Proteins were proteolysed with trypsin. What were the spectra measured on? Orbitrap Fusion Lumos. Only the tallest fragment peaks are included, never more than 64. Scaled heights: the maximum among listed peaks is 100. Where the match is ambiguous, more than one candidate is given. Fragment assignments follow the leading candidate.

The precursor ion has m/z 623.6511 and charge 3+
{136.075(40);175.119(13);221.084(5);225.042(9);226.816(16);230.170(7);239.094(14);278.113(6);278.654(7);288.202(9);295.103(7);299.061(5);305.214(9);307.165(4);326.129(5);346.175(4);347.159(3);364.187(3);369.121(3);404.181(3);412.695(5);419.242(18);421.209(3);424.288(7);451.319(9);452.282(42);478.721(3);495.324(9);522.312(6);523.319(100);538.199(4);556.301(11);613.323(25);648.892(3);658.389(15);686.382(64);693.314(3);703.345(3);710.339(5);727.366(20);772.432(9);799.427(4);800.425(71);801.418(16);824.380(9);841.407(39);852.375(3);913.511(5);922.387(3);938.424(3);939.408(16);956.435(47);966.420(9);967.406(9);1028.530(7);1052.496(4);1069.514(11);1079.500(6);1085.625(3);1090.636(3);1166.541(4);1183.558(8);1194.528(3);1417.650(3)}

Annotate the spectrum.
175.12 [y1]; 288.20 [y2]; 419.24 [y3]; 556.30 [y4]; 278.65 [y4++]; 613.32 [y5]; 307.17 [y5++]; 727.37 [y6]; 364.19 [y6++]; 841.41 [y7]; 421.21 [y7++]; 956.44 [y8]; 478.72 [y8++]; 1069.51 [y9]; 1183.56 [y10]; 1417.65 [y12]; 452.28 [b1]; 523.32 [b2]; 686.38 [b3]; 800.43 [b4]; 913.51 [b5]; 1028.53 [b6]; 710.34 [y6-NH3]; 824.38 [y7-NH3]; 412.70 [y7-NH3++]; 939.41 [y8-NH3]; 1052.50 [y9-NH3]; 1166.54 [y10-NH3]; 424.29 [a1]; 495.32 [a2]; 658.39 [a3]; 772.43 [a4]; 278.11 [int YN]; 326.13 [int GHM]; 136.08 [imm Y]; 305.21 [cleaved tag]

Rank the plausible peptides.
[TMTpro]-FAYNIN[Deamidated]NNGHMLR - near certain, 99%

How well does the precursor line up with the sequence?
Against the calculated m/z of 623.6514, the error is -0.5 ppm.

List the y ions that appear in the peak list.
y1, y2, y3, y4, y5, y6, y7, y8, y9, y10 and y12.

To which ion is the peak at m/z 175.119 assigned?
Peak m/z 175.119 -> y1: the last residue (R), charge 1+.

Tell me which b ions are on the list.
b1, b2, b3, b4, b5 and b6.